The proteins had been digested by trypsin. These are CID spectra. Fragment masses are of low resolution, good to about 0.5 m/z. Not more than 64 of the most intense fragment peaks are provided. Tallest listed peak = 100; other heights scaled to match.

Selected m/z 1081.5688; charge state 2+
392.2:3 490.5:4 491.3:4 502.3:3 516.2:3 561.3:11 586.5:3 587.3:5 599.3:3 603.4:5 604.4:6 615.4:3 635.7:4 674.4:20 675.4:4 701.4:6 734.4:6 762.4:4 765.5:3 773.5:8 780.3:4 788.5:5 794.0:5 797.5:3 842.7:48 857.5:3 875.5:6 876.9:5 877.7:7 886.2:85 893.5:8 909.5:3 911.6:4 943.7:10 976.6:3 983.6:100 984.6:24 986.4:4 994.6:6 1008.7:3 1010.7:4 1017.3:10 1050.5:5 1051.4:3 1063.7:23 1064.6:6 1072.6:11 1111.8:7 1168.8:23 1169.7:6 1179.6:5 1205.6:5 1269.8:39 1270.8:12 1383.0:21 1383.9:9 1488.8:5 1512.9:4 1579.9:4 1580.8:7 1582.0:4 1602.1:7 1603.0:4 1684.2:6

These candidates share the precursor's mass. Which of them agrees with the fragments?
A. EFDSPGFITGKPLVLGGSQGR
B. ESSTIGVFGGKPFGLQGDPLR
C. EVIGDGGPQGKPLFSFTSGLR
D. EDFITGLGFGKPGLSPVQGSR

A
Tally of matched b and y ions: 24 for A, 6 for B, 3 for C and 4 for D.

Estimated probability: 99%
Ion assignments: 561.3 (y6); 674.4 (y7); 773.5 (y8); 983.6 (y10); 1111.8 (y11); 1168.8 (y12); 1269.8 (y13); 1383.0 (y14); 842.7 (y17(2+)); 886.2 (y18(2+)); 943.7 (y19(2+)); 1017.3 (y20(2+)); 392.2 (b3); 780.3 (b7); 893.5 (b8); 994.6 (b9); 1179.6 (b11); 1488.8 (b14); 1602.1 (b15); 1512.9 (y15-NH3); 615.4 (b6-H2O); 762.4 (b7-H2O); 875.5 (b8-H2O); 976.6 (b9-H2O); 1072.6 (prec-H2O(2+)); 675.4 (y7 isotope); 984.6 (y10 isotope); 1169.7 (y12 isotope); 1270.8 (y13 isotope); 1383.9 (y14 isotope); 1603.0 (b15 isotope)